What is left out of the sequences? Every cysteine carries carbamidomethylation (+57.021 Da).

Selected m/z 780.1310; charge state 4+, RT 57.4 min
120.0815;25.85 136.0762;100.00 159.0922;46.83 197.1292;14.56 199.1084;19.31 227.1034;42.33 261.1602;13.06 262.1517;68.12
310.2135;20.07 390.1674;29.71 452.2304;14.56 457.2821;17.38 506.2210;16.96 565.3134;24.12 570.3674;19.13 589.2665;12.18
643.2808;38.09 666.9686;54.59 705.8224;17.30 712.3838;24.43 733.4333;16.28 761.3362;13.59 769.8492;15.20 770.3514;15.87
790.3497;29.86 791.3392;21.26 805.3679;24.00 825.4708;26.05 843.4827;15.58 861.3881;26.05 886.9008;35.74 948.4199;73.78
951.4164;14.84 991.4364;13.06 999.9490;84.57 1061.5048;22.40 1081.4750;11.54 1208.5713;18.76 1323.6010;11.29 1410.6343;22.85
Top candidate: LSWPVLFLYPEYAQSDFISAFHEDSR
How sure: 0.99
Modified residues: none; Molecular formula: C148H205N33O42; Error: +0.9 ppm; Explained intensity: 95%; Bond coverage: 17 of 25; Protein: Tetratricopeptide repeat protein 4 (TTC4, O95801); Residues: 274-299; Species: Homo sapiens; Observed mass: 3116.495 Da; Residues the ladder does not order: L1-F7, E23-D24, S25-R26
Peak labels: 120.0815 [imm F] | 136.0762 [imm Y] | 159.0922 [imm W] | 197.1292 [internal PV] | 199.1084 [internal PE-CO] | 227.1034 [internal PE] | 261.1602 [internal LF] | 262.1517 [y2] | 310.2135 [internal PVL] | 390.1674 [internal YPE] | 457.2821 [internal PVLF] | 506.2210 [y4] | 565.3134 [b5-H2O] | 570.3674 [internal PVLFL] | 589.2665 [internal PEYAQ] | 643.2808 [y5] | 666.9686 [y17³⁺] | 705.8224 [y12²⁺] | 733.4333 [internal PVLFLY] | 761.3362 [y13-NH3²⁺] | 769.8492 [y13²⁺] | 770.3514 [y13²⁺ isotope] | 790.3497 [y6] | 805.3679 [y14²⁺] | 825.4708 [b7-H2O] | 843.4827 [b7] | 861.3881 [y7] | 886.9008 [y15²⁺] | 948.4199 [y8] | 951.4164 [y16²⁺] | 991.4364 [y17-NH3²⁺] | 999.9490 [y17²⁺] | 1061.5048 [y9] | 1081.4750 [y18²⁺] | 1208.5713 [y10] | 1323.6010 [y11] | 1410.6343 [y12]

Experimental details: Source organism: Homo sapiens. Digestion protease: trypsin. Dissociation method: HCD.